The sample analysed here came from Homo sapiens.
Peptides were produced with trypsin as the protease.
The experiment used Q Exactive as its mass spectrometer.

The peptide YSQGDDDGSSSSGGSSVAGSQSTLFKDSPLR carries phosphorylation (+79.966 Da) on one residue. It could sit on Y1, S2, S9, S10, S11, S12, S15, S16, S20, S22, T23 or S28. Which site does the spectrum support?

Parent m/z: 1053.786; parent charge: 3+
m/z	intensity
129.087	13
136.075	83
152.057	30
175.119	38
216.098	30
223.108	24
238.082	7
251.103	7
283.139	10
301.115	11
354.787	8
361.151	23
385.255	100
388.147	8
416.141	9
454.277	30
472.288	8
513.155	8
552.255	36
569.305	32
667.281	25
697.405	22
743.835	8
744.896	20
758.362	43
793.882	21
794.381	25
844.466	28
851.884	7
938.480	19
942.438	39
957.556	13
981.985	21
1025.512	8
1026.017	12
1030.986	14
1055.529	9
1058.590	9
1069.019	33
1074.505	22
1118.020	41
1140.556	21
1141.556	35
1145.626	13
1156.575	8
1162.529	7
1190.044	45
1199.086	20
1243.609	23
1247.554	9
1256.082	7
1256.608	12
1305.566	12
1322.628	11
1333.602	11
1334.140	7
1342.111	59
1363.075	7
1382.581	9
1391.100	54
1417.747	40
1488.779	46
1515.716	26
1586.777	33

The modification resides on S28; written in full, YSQGDDDGSSSSGGSSVAGSQSTLFKDS[+79.9663]PLR. The assignment to S28 agrees with y4 at 552.255, y5 at 667.281 and y7 at 942.438, while the assignment to T23 does not. S28 accounts for y4 at 552.255, y5 at 667.281 and y7 at 942.438, which S22 cannot do. Localization to S28 is in line with y4 at 552.255, y5 at 667.281 and y7 at 942.438; localization to S20 is not.

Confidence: confident
Assignments:
m/z 385.255: y3
m/z 136.075: imm(Y)
m/z 1342.111: y28-H3PO4++
m/z 1391.100: y28++
m/z 1488.779: y14-H3PO4
m/z 1190.044: y24++
m/z 758.362: y13++
m/z 1118.020: y22++
m/z 1417.747: y13-H3PO4
m/z 942.438: y7
m/z 175.119: y1
m/z 552.255: y4
m/z 569.305: y5-H3PO4
m/z 454.277: y4-H3PO4
m/z 216.098: internal SQ
m/z 844.466: y7-H3PO4
m/z 1515.716: y13
m/z 667.281: y5
m/z 794.381: y14++ M+1
m/z 223.108: a2
m/z 361.151: b3-H2O
m/z 1243.609: y10
m/z 1074.505: y21++
m/z 697.405: y6-H3PO4
m/z 793.882: y14++
m/z 744.896: y14-H3PO4++
m/z 938.480: y19-H3PO4++
m/z 1030.986: y20++
m/z 1145.626: y10-H3PO4
m/z 957.556: y8-H3PO4
m/z 1026.017: y21-H3PO4++ M+1
m/z 301.115: internal QGD
m/z 1055.529: y8
m/z 1247.554: y25++
m/z 416.141: internal QGDD
m/z 1382.581: y28-NH3++
m/z 1058.590: y9-H3PO4
m/z 1156.575: y9
m/z 388.147: internal SQGD
m/z 1025.512: y21-H3PO4++
m/z 1256.082: y26-H3PO4++
m/z 251.103: b2